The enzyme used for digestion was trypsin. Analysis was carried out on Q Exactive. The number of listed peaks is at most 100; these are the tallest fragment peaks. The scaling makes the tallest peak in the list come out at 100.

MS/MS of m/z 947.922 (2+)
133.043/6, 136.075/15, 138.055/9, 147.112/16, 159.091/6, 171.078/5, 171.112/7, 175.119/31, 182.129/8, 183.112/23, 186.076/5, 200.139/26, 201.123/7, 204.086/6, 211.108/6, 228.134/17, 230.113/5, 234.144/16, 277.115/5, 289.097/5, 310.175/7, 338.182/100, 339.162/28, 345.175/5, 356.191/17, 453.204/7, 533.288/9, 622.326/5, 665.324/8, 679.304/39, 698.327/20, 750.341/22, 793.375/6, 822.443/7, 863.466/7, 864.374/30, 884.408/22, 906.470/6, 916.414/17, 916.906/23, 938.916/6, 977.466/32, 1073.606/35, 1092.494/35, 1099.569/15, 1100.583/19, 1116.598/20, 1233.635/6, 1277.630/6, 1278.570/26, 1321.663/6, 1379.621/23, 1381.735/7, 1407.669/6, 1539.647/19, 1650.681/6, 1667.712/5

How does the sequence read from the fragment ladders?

With a charge of 2+, the precursor at m/z 947.922 amounts to 1893.829 Da as a neutral molecule.

With water plus a proton (19.018) as the starting point, the y ladder from the C-terminus reads:
y1 175.119: +156.101 = R
y2 338.182: +163.063 = Y
y3 453.204: +115.022 = D
y5 679.304: +226.100 = perhaps E + P (order unknown)
y6 750.341: +71.037 = A
y7 864.374: +114.033 = N
y8 977.466: +113.092 = L/I
y9 1092.494: +115.028 = D
y10 1278.570: +186.076 = W
y11 1379.621: +101.051 = T
y12 1539.647: +160.026 = C(+57.02)
y13 1667.712: +128.065 = Q
Remainder from the last y ion to MH+: 227.12 = perhaps A + R, or L/I + N, or Q + V (order unknown)

b series, N-terminal residue first, counted from a proton (1.007):
b2 228.134: +227.127 = perhaps A + R, or L/I + N, or Q + V (order unknown)
b3 356.191: +128.057 = Q

Putting the steps together: [227.127 Da]QC[+57.0215]TWDLNA[226.100 Da]DYR. This is not a full sequence. L = Leu or Ile.

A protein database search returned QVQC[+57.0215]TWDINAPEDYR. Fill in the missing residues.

227.127 = QV (calculated 227.127)
226.100 = PE (calculated 226.095)
Calculated mass 1893.832 Da; observed 1893.829 Da.

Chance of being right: 0.99
Fragment ions:
imm. C(cam)	133.043
imm. Y	136.075
imm. W	159.091
y1+	175.119
a2+	200.139
b2-NH3+	211.108
b2+	228.134
internal QC[+57.0215]	289.097
y2+	338.182
b3-NH3+	339.162
b3+	356.191
y3+	453.204
y5+	679.304
y6+	750.341
y7+	864.374
precursor-H2O++	938.916
y8+	977.466
y9+	1092.494
y10+	1278.570
y11+	1379.621
y12+	1539.647
y13-NH3+	1650.681
y13+	1667.712